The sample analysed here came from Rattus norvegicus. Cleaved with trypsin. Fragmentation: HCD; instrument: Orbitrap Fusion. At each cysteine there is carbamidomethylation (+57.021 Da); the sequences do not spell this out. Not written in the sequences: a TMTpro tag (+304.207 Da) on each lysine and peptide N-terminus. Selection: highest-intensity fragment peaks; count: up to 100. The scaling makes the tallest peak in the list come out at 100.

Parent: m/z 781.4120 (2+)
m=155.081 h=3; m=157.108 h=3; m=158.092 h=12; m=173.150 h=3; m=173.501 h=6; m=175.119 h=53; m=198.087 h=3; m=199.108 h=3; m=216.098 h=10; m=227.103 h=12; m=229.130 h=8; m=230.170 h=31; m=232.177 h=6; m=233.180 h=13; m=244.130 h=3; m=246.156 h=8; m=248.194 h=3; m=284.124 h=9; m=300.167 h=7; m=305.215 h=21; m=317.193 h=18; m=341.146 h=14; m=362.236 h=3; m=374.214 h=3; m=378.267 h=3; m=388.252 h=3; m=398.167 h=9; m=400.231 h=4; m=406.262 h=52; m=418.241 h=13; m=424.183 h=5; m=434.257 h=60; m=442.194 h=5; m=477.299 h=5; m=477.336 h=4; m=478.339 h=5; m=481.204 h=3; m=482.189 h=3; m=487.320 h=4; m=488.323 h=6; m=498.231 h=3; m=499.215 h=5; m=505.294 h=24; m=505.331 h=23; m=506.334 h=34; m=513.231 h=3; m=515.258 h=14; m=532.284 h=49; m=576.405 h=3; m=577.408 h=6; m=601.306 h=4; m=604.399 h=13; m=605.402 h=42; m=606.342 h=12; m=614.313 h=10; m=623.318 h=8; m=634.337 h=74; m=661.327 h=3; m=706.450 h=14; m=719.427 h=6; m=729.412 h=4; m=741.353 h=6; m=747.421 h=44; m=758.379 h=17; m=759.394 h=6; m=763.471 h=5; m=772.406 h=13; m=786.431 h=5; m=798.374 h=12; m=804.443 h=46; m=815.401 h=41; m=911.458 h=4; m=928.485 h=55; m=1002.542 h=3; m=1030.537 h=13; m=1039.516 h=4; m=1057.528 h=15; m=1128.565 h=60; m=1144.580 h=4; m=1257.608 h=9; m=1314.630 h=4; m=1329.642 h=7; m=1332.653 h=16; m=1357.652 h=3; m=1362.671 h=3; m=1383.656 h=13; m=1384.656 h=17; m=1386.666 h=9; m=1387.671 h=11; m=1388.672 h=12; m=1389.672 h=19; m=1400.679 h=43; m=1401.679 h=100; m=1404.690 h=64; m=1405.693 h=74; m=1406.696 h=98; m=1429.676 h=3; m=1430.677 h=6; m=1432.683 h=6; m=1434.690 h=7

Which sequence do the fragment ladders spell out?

The precursor has m/z 781.4120 and charge 2+, which gives a neutral mass of 1560.809 Da.

Reading from the C-terminal end, the y series starts at water plus a proton (19.018):
y1 175.119: +156.101 = R
y2 246.156: +71.037 = A
y3 317.193: +71.037 = A
y4 418.241: +101.048 = T
y5 532.284: +114.043 = N
y6 661.327: +129.043 = E
y7 758.379: +97.052 = P
y8 815.401: +57.022 = G
y9 928.485: +113.084 = L/I
y10 1057.528: +129.043 = E
y11 1128.565: +71.037 = A
What remains between the final y ion and the whole peptide (MH+)? 433.25 = E with the terminal +304.21

b series, N-terminal residue first, counted from a proton (1.007):
b1 434.257: +433.250 = E with the terminal +304.21
b2 505.294: +71.037 = A
b3 634.337: +129.043 = E
b4 747.421: +113.084 = L/I
b5 804.443: +57.022 = G
b7 1030.537: +226.094 = a gap, perhaps E + P
b8 1144.580: +114.043 = N

matched_peptide = EAELGPENTAAR; calculated_mass = 1560.807 Da. The steps do not tell L from I, so the letters chosen there are not shown by the ladders.

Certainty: firm
Peak annotations:
- 155.081: int GP
- 157.108: y1-H2O
- 158.092: y1-NH3
- 175.119: y1
- 198.087: int NT-H2O
- 199.108: int PE-CO
- 216.098: int NT
- 227.103: int PE
- 229.130: y2-NH3
- 244.130: int TAA
- 246.156: y2
- 284.124: int GPE
- 300.167: y3-NH3
- 305.215: whole tag
- 317.193: y3
- 341.146: int PEN
- 398.167: int GPEN
- 400.231: y4-H2O
- 406.262: a1
- 418.241: y4
- 434.257: b1
- 442.194: int PENT
- 477.299: a2
- 505.294: b2
- 513.231: int PENTA
- 515.258: y5-NH3
- 532.284: y5
- 606.342: a3
- 634.337: b3
- 661.327: y6
- 719.427: a4
- 729.412: b4-H2O
- 741.353: y7-NH3
- 747.421: b4
- 758.379: y7
- 772.406: parent-H2O^2
- 786.431: b5-H2O
- 798.374: y8-NH3
- 804.443: b5
- 815.401: y8
- 911.458: y9-NH3
- 928.485: y9
- 1002.542: a7
- 1030.537: b7
- 1039.516: y10-H2O
- 1057.528: y10
- 1128.565: y11
- 1144.580: b8